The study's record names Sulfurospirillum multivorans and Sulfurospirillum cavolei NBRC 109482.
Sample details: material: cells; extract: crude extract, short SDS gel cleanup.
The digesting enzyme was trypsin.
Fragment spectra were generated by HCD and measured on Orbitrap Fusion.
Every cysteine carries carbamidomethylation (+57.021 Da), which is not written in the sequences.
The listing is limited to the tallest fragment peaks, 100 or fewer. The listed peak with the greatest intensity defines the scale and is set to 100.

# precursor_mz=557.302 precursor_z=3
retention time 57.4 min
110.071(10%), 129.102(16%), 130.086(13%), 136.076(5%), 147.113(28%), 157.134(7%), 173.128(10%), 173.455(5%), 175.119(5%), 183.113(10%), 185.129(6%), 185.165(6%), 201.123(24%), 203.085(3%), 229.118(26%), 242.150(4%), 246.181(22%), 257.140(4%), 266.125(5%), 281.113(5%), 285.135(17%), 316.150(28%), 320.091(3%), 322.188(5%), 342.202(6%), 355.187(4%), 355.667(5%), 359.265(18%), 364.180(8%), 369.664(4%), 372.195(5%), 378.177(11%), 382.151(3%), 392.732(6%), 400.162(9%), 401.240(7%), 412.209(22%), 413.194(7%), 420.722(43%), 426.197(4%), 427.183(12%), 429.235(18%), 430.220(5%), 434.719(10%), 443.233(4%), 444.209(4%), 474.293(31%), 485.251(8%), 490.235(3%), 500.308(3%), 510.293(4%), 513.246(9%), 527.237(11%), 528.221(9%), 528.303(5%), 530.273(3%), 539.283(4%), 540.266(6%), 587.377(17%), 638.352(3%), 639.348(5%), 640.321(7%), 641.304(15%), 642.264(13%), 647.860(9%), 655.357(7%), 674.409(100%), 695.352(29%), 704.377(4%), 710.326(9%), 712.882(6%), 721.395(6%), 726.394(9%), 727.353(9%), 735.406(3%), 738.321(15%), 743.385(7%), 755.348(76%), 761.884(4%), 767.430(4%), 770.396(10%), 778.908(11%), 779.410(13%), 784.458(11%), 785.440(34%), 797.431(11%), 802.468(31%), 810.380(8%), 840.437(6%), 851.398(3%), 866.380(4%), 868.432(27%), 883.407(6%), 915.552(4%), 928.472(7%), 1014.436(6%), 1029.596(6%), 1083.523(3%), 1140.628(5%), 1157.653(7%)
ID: LDFHQNLQSIDLVK
ID confidence: secure
Modifications: none; Elemental formula: C75H120N20O23; Intensity explained: 69%; Bond coverage: 13 of 13; Source protein: diguanylate cyclase (SMUL_2255, A0AA86DYP5); Species: Sulfurospirillum multivorans
Ions assigned:
- immonium H, 110.07
- y1-H2O, 129.10
- y1-NH3, 130.09
- y1, 147.11
- a2, 201.12
- b2, 229.12
- int. LQ, 242.15
- y2, 246.18
- int. FH-CO, 257.14
- int. HQ, 266.13
- int. FH, 285.14
- int. SID, 316.15
- int. IDL, 342.20
- y3, 359.27
- b6-NH3++, 369.66
- b6++, 378.18
- y7-H2O++, 392.73
- int. DFH, 400.16
- int. FHQ, 413.19
- int. SIDL, 429.24
- b7++, 434.72
- int. QSID, 444.21
- y4, 474.29
- a4, 485.25
- b8-NH3++, 490.24
- b4, 513.25
- int. FHQN, 527.24
- int. DFHQ, 528.22
- y5, 587.38
- y11-NH3++, 639.35
- b5, 641.30
- y11++, 647.86
- y6, 674.41
- y12-NH3++, 712.88
- y12++, 721.40
- a6, 727.35
- b6-NH3, 738.32
- b6, 755.35
- y13-NH3++, 770.40
- y13++, 778.91
- y13++ isotope, 779.41
- y7-H2O, 784.46
- y7-NH3, 785.44
- y7, 802.47
- a7, 840.44
- b7-NH3, 851.40
- b7, 868.43
- y8, 915.55
- y9, 1029.60
- b9, 1083.52
- y10-NH3, 1140.63
- y10, 1157.65